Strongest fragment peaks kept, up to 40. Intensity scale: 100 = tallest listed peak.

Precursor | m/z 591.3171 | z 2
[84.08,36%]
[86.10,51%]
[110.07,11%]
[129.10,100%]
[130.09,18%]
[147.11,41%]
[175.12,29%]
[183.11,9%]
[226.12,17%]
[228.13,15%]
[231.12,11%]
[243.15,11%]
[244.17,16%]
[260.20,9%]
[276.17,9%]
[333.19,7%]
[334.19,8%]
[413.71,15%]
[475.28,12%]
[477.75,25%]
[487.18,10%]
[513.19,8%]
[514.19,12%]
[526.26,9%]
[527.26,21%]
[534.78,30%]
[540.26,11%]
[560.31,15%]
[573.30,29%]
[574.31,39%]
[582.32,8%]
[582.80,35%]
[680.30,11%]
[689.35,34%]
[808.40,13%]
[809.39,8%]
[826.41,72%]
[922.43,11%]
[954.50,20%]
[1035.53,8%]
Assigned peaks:
y1 +K	147.11
y2 +L	260.20
y4 +E[Carbamidomethyl]N	560.31
y5 +E	689.35
y6 +H	826.41
y6++	413.71
y7 +K	954.50
y7++	477.75
y8++ +N	534.78
b2 +LN	228.13
b6	808.40
b8 +NL	1035.53
y1-H2O	129.10
y1-NH3	130.09
y6-NH3	809.39
y8-NH3++	526.26
b4-H2O	475.28
precursor-H2O++	582.32
precursor-NH3++	582.80
internal-NK	243.15
immonium K-NH3	84.08
immonium L/I	86.10
immonium H	110.07
Candidate sequences:
1. LNKHEE[Carbamidomethyl]NLK (more likely than not)

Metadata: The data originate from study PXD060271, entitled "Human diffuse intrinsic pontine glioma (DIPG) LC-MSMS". The sample was obtained from Homo sapiens. Experimental condition: material: cells; extract: anti-Flag immunoprecipitation. Digestion: trypsin. Fragmentation: HCD; instrument: Q Exactive HF.